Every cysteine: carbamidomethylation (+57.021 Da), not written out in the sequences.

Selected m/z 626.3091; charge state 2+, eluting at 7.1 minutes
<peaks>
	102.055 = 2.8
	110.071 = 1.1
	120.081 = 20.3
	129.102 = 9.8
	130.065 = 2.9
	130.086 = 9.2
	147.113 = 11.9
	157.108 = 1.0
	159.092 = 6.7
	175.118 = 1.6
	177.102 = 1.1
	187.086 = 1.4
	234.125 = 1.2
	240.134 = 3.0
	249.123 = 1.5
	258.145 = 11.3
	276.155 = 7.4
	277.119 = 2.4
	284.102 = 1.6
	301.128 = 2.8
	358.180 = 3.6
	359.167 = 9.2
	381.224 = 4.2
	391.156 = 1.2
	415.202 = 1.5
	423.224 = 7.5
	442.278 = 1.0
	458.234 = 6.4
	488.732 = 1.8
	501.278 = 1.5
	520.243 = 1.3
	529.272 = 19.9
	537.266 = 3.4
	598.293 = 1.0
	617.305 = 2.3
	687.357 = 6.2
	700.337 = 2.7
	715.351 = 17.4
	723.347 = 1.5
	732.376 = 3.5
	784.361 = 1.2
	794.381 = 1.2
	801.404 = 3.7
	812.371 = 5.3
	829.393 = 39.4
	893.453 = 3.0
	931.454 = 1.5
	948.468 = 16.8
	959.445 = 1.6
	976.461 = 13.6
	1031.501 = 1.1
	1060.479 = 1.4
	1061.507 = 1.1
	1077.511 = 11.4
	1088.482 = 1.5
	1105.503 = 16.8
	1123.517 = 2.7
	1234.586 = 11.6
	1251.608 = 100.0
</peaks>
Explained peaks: {"102.055": "immonium E", "120.081": "immonium F", "129.102": "y1-H2O", "130.086": "y1-NH3", "147.113": "y1", "159.092": "immonium W", "249.123": "internal FE-CO", "258.145": "y2-H2O", "276.155": "y2", "277.119": "internal FE", "301.128": "internal WN", "358.180": "b6²⁺", "359.167": "b3", "415.202": "b7²⁺", "423.224": "y3", "458.234": "b4", "488.732": "b8²⁺", "501.278": "a5", "520.243": "y4-NH3", "529.272": "b5", "537.266": "y4", "617.305": "precursor-H2O²⁺", "687.357": "a6", "715.351": "b6", "723.347": "y5", "794.381": "y6", "801.404": "a7", "812.371": "b7-NH3", "829.393": "b7", "893.453": "y7", "948.468": "a8", "959.445": "b8-NH3", "976.461": "b8", "1077.511": "a9", "1088.482": "b9-NH3", "1105.503": "b9", "1251.608": "precursor"}
Top hit: RSDVAWNFEK
Estimated probability: 0.99
Modifications: none
Formula: C56H82N16O17
Error: -0.6 ppm
Explained intensity: 89%
Measured neutral mass: 1250.604 Da
Order not shown by the fragments: R1-D3

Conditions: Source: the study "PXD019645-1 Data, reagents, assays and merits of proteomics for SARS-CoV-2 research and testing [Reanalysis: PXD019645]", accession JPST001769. Proteolytic enzyme: trypsin. Run on Orbitrap Fusion Lumos.